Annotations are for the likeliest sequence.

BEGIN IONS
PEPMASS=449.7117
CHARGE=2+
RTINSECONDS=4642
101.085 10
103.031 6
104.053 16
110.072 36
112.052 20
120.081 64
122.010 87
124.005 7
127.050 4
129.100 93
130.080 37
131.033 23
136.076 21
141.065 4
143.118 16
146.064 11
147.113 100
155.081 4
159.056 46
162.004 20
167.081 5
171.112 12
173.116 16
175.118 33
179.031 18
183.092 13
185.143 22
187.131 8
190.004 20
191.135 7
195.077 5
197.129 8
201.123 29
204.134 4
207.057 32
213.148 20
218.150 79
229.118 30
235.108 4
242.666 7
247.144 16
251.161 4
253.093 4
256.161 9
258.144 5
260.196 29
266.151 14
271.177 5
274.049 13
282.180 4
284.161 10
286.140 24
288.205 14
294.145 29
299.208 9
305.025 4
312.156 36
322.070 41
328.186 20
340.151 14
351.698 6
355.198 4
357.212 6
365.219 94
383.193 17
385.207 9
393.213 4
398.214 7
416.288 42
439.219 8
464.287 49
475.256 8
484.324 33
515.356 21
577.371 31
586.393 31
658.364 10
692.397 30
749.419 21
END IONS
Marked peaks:
mz,ion
147.11,y1
365.22,y3
122.01,a1
218.15,y2
120.08,imm. F
464.29,y4
577.37,y5
692.40,y6
201.12,y2-NH3
286.14,int GDL
749.42,y7
328.19,int DLV
179.03,a2
385.21,int GDLV
475.26,int DLVF
Possible sequences:
1. C[+45.9877]GDLVFAK (confidence 0.99)
Error: +0.0 ppm
Matched intensity: 38%
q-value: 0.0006
Protein match: Heparin binding growth factor (HDGF, A0A8V1AE27)
Location: 120-127
Protein's organism: Gallus gallus
Measured neutral mass: 897.409 Da

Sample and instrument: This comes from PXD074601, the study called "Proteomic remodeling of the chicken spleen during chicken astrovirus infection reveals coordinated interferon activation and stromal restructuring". The sample is from Gallus gallus. Recorded for this sample: strain: specific-pathogen-free White Leghorn; material: spleen; time: 4 days post-infection. Proteins were subjected to digestion with trypsin. The peptides were measured on Q Exactive.